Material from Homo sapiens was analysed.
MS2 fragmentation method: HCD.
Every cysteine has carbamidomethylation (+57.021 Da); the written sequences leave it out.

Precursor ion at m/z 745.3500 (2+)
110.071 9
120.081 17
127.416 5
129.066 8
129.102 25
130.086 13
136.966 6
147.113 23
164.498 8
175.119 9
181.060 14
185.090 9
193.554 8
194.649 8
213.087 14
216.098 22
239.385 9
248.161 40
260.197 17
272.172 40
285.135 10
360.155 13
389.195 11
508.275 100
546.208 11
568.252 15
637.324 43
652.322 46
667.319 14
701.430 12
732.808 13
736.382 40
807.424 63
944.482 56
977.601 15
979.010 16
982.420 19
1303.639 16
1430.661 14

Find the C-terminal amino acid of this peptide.
Lysine [K].

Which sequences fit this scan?
GEPDFHAVEPYTK (confidence 0.99)

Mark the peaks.
ion	m/z
immonium H	110.071
immonium F	120.081
y1-H2O	129.102
y1-NH3	130.086
y1	147.113
internal PD-CO	185.090
internal PD	213.087
y2	248.161
internal FH	285.135
internal PDF	360.155
y4	508.275
internal PDFHA	568.252
y5	637.324
y11 2+	652.322
internal PDFHAV	667.319
y6	736.382
y7	807.424
y8	944.482
b9	982.420
y11	1303.639

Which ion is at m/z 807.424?
At m/z 807.424 the ion is y7, which denotes the last 7 residues (AVEPYTK), charge 1+.

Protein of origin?
Signal transducer and activator of transcription 1-alpha/beta (STAT1, P42224), residues 624 to 636.

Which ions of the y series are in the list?
y1, y2, y4, y5, y6, y7, y8 and y11.

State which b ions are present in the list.
b9.